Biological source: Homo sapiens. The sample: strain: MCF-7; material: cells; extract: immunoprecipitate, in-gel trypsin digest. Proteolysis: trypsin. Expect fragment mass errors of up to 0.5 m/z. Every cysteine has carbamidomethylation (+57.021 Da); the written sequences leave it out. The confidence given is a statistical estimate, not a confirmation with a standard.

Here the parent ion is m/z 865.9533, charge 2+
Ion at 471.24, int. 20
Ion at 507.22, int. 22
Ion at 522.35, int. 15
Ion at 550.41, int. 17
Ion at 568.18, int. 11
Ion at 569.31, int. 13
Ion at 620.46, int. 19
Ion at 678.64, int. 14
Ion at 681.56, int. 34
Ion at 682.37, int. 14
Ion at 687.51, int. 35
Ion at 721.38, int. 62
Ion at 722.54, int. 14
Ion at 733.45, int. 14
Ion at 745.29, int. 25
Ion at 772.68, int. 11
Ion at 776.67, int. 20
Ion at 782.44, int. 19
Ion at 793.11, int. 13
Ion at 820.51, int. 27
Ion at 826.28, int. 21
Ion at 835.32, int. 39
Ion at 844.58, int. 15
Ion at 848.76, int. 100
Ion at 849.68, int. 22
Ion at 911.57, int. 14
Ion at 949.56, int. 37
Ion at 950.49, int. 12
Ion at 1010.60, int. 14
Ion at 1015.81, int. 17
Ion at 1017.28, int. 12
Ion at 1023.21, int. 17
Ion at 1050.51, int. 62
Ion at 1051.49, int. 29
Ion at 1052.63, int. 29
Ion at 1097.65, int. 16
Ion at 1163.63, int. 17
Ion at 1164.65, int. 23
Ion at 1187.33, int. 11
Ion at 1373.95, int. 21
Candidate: ELDPILTEVTLM[+15.9949]NAR
Estimated probability: 99%
Modified residues: oxidation on M12
Molecular formula: C74H127N19O26S
Calculated mass: 1729.8920 Da
Mass error: +0.0 ppm
Matched intensity: 47%
Cleavages seen: 8 of 14
Species: Homo sapiens
Residues the ladder does not order: E1-D3, P4-I5, M12-R15
Fragment ions: y4 507.22 | b5-H2O 550.41 | y5 620.46 | b6 681.56 | b6 iso1 682.37 | y12++ 687.51 | y6 721.38 | y6 iso1 722.54 | b7 782.44 | y7 820.51 | b8 911.57 | y8 949.56 | y8 iso1 950.49 | b9 1010.60 | y9 1050.51 | y9 iso1 1051.49 | y10 1163.63